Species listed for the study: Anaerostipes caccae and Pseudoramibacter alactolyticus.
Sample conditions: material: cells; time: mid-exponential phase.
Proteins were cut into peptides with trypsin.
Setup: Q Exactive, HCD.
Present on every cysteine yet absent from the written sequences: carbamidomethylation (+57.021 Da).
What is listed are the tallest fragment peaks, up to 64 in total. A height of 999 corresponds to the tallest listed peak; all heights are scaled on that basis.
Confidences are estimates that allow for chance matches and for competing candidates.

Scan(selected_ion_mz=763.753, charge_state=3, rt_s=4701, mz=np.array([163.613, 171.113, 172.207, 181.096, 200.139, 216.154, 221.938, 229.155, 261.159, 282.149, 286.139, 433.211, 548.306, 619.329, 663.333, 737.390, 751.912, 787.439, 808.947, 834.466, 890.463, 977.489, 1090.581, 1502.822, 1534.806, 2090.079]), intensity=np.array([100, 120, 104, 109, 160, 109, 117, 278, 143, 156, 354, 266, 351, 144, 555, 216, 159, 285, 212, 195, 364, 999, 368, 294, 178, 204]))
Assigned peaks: 171.113 is b2 | 261.159 is y3 | 286.139 is b3 | 433.211 is b4 | 548.306 is y6 | 663.333 is y7 | 751.912 is y15^2+ | 787.439 is b7 | 890.463 is y9 | 977.489 is y10 | 1090.581 is y11 | 1502.822 is y15
Putative peptide: GIDFIQIPTTLLSQVDSSIGGK
Probability: 0.90
Molecular formula: C102H169N25O34; Calculated monoisotopic mass: 2288.2264 Da; Matched intensity: 65%; Bonds covered: 10 of 21; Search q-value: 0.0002; Source protein: 3-dehydroquinate synthase (aroB, B0M9S9); Protein positions: 126-147; Protein's organism: Anaerostipes caccae; Neutral mass: 2288.237 Da